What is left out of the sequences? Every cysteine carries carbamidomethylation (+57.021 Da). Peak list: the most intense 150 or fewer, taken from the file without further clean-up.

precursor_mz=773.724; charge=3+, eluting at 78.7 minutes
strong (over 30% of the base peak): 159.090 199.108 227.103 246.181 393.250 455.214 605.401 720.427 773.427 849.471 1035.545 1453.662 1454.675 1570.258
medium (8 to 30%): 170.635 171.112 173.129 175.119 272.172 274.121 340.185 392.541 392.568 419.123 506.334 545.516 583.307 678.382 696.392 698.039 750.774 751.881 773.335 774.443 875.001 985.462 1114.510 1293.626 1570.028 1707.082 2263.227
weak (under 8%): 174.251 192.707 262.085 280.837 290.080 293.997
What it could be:
  VAPELDKICEEWEDVLFVK - 99%
Calculated mass: 2318.1504 Da; Cleavages seen: 10 of 18; Organism: Schistosoma mansoni; Neutral mass: 2318.150 Da
Assigned peaks: imm W (159.090), b(2) (171.112), y(2) (246.181), PEL internal (340.185), y(3) (393.250), CEE internal (419.123), PELD internal (455.214), y(4) (506.334), PELDK internal (583.307), y(5) (605.401), PELDKI internal (696.392), y(6) (720.427), y(7) (849.471), y(8) (1035.545), y(10) (1293.626), y(11) (1453.662), y(11) isotope (1454.675)

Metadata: Organism: Schistosoma mansoni. The sample: material: esophageal fragment; time: adult, 45 days after mouse infection. Peptides were produced with trypsin as the protease.